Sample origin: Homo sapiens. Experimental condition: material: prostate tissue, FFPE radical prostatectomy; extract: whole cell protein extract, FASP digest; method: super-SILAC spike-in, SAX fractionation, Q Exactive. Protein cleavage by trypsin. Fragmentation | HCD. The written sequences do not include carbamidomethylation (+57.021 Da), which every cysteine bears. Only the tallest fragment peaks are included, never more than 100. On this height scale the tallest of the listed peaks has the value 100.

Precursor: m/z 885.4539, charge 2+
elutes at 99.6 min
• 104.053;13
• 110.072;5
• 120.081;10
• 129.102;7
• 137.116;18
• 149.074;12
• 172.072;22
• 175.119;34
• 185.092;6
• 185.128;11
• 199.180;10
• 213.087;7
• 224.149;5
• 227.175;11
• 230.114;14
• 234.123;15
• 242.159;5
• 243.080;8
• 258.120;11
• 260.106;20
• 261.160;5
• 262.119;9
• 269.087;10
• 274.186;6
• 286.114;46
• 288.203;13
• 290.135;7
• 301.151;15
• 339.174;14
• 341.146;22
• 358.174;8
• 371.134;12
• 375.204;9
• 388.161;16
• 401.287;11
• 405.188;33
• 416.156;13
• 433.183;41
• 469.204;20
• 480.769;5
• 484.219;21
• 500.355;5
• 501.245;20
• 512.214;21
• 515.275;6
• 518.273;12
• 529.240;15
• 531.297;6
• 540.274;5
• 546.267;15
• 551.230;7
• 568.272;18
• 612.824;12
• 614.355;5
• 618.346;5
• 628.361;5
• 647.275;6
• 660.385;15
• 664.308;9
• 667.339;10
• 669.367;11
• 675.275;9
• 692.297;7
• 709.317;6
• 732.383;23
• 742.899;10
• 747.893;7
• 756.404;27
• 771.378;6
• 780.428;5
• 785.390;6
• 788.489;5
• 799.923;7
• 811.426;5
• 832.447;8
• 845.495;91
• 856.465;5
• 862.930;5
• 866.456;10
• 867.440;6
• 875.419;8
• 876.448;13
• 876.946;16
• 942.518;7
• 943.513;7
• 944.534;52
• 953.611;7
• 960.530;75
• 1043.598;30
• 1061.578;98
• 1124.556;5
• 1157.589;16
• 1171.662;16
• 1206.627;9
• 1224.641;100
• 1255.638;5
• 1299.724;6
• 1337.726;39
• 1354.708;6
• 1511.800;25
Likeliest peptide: GNNFLYTN[+0.9840]GKCVILR
Estimated confidence: very strong
Modified residues: deamidation on N8
Theoretical neutral mass: 1768.8930 Da
Precursor mass error: +0.1 ppm
From protein: WD repeat-containing protein 1 (WDR1, O75083)
Protein positions: 29-43
Protein's organism: Homo sapiens
Neutral mass: 1768.893 Da
Residues whose order the peaks leave open: G1-N2
Ions assigned: [(1224.64, "y10"), (1061.58, "y9"), (845.50, "y7"), (960.53, "y8"), (286.11, "b3"), (433.18, "b4"), (1337.73, "y11"), (175.12, "y1"), (405.19, "a4"), (172.07, "b2"), (260.11, "int(CV)"), (876.95, "p-NH3²⁺"), (660.39, "y5"), (301.15, "int(N[+0.9840]GK)"), (529.24, "b5-NH3"), (546.27, "b5"), (234.12, "int(NF-CO)"), (416.16, "b4-NH3"), (876.45, "p-H2O²⁺"), (288.20, "y2"), (612.82, "y10²⁺"), (518.27, "a5"), (227.18, "int(IL)"), (669.37, "y11²⁺"), (401.29, "y3"), (258.12, "a3"), (120.08, "imm(F)"), (742.90, "y12²⁺"), (199.18, "int(IL-CO)"), (269.09, "b3-NH3"), (1206.63, "y10-H2O"), (375.20, "int(NFL)"), (262.12, "int(NF)"), (799.92, "y13²⁺"), (692.30, "b6-NH3"), (531.30, "y9²⁺"), (788.49, "y6"), (500.36, "y4"), (480.77, "y8²⁺"), (261.16, "int(FL)")]